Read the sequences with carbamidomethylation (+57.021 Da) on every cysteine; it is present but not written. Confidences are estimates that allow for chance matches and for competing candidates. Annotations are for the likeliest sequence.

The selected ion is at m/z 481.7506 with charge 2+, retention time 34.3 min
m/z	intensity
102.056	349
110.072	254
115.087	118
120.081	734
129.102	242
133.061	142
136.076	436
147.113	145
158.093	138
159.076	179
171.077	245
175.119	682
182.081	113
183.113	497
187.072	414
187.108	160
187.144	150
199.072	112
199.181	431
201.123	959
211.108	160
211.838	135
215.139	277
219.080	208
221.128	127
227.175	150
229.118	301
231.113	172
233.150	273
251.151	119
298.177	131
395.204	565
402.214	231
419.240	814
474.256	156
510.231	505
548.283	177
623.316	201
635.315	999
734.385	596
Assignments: y5+ at 635.315, a2+ at 201.123, y3+ at 419.240, imm(F) at 120.081, y1+ at 175.119, y6+ at 734.385, a1+ at 102.056, b2+ at 229.118, y3-NH3+ at 402.214, y4+ at 548.283, int VS at 187.108, b2-H2O+ at 211.108, y1-NH3+ at 158.093
Shortlist:
- EVVSEPFR [confident, 99%]
Modified residues: none
Formula: C43H67N11O14
Theoretical neutral mass: 961.4869 Da
Precursor mass error: -0.3 ppm
Share of listed intensity explained: 49%
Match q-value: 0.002

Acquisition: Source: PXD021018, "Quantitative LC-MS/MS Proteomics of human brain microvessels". The sample comes from Homo sapiens. Label-free quantitative proteomics of microvessels isolated from human brain samples to measure drug-metabolizing enzymes, transporters and other proteins for use in physiologically based pharmacokinetic models. The samples are individual donor brains. Recorded for this sample: material: brain microvessels; extract: tryptic peptides (FASP). The peptides result from digestion with trypsin. The mass spectrometer used was Q Exactive HF, with HCD as the fragmentation method.